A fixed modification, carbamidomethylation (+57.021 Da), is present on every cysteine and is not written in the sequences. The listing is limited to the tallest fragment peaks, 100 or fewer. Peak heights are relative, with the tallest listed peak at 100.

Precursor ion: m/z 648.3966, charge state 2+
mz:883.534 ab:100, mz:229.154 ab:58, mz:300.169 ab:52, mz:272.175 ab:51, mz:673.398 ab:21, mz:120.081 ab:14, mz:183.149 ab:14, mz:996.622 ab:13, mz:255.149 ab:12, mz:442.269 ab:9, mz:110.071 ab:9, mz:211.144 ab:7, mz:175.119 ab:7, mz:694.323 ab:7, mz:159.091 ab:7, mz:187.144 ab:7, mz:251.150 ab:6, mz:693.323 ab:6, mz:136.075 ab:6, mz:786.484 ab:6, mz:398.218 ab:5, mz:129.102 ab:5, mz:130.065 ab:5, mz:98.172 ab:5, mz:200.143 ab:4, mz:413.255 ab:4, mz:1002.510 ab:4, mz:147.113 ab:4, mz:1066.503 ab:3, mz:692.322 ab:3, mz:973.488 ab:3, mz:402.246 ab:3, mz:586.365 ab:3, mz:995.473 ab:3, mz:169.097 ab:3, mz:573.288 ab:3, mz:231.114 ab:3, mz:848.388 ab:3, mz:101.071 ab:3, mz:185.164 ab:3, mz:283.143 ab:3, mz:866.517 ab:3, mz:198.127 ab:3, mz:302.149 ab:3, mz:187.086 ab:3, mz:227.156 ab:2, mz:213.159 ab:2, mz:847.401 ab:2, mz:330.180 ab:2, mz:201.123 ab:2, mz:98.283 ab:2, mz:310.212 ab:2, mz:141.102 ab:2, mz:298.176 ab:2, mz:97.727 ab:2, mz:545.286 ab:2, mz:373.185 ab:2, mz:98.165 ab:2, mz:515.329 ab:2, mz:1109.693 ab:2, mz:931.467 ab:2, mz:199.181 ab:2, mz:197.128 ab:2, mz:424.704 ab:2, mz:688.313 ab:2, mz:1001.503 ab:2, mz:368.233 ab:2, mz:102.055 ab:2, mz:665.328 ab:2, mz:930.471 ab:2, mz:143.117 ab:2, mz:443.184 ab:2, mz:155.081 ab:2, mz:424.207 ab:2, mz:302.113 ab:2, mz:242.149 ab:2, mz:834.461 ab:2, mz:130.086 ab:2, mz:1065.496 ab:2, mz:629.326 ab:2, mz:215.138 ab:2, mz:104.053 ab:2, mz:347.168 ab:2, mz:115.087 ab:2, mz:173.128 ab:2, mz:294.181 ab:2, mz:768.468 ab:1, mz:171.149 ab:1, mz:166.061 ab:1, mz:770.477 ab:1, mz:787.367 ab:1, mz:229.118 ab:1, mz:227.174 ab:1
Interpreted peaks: 101.071 -> immonium Q | 159.091 -> immonium W | 173.128 -> int(IS-CO) | 175.119 -> y1 | 183.149 -> int(IP-CO) | 199.181 -> int(LI-CO) | 201.123 -> int(IS) | 211.144 -> int(IP) | 227.174 -> int(LI) | 242.149 -> int(LQ) | 272.175 -> a2 | 298.176 -> int(PIS) | 300.169 -> b2 | 402.246 -> y3 | 413.255 -> b3 | 442.269 -> y8 2+ | 515.329 -> y4 | 586.365 -> y5 | 673.398 -> y6 | 768.468 -> y7-H2O | 786.484 -> y7 | 866.517 -> y8-NH3 | 883.534 -> y8 | 996.622 -> y9 | 1109.693 -> y10
Peptide call: WLIPISALQVR, 99%
Modified residues: none; Calculated mass: 1294.7761 Da; Precursor mass error: +1.9 ppm; Explained intensity: 55%; Bonds covered: 9 of 10; Species: Mus musculus; Precursor neutral mass: 1294.779 Da; Order taken from the database: Q9-V10

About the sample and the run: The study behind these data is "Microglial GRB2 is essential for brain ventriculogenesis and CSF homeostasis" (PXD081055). Source species: Mus musculus. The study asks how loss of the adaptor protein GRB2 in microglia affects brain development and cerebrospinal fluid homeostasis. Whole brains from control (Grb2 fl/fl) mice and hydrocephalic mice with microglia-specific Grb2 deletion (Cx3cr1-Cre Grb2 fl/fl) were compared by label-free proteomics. Experimental condition: material: whole brain; genotype: wild type (Grb2 fl/fl control). Proteolysis was carried out with trypsin. Peptides were fragmented with HCD and the spectra were recorded on Q Exactive Plus.